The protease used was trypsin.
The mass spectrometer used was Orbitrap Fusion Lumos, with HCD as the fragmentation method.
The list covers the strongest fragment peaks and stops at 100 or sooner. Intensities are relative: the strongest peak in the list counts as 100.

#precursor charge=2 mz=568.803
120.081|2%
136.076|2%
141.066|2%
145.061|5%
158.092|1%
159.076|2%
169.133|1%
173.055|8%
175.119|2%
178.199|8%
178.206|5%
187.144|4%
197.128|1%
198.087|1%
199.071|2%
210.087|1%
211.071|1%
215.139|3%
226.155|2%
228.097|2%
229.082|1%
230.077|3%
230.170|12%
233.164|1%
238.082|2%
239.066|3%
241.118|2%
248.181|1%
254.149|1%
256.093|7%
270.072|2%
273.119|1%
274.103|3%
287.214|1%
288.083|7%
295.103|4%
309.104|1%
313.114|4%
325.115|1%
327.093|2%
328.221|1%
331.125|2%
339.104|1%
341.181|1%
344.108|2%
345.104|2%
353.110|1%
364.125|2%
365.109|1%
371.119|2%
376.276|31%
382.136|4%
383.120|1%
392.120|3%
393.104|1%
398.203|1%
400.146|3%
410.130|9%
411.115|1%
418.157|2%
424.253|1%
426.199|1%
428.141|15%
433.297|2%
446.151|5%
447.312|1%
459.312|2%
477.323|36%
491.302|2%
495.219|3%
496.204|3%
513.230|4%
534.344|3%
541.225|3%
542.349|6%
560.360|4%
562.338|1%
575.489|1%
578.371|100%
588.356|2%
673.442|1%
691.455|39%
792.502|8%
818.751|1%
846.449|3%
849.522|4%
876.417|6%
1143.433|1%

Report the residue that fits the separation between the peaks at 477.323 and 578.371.
The two peaks differ by 101.048; this matches threonine (T), residue mass 101.048.

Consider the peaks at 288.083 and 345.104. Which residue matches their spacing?
Gap of 57.021 observed, consistent with residue mass 57.021 for glycine (G).

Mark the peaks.
141.07: internal-GT-H2O, 145.06: a2, 159.08: internal-GT, 173.06: b2, 187.14: internal-TI-CO, 197.13: internal-TI-H2O, 215.14: internal-TI, 230.08: internal-GDG, 230.17: intact tag, 256.09: internal-DGT-H2O, 270.07: b3-H2O, 274.10: internal-DGT, 288.08: b3, 327.09: b4-H2O, 331.13: internal-GDGT, 345.10: b4, 376.28: y1, 418.16: a5, 428.14: b5-H2O, 446.15: b5, 459.31: y2-H2O, 477.32: y2, 541.23: b6-H2O, 560.36: y3-H2O, 578.37: y3, 673.44: y4-H2O, 691.46: y4, 792.50: y5, 849.52: y6

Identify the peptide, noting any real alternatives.
DGDGTITTK(+229.16)
Est. probability: 99%